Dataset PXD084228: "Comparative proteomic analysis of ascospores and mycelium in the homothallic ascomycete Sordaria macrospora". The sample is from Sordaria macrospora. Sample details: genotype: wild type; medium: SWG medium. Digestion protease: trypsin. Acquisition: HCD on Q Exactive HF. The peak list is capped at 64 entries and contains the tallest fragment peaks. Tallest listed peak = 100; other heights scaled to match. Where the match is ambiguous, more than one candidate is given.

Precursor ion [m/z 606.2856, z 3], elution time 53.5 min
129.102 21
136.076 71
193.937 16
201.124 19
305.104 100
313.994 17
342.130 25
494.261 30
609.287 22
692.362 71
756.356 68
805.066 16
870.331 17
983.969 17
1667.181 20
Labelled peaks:
- y4, 494.261
- y5, 609.287
- y6, 756.356
- y1-H2O, 129.102
- y6-CH4SO, 692.362
- internal-PDE, 342.130
- Imm-Y, 136.076
Plausible peptides:
1) YTLPDENEVFDSM(+15.99)LK (0.60)
Measured neutral mass: 1815.835 Da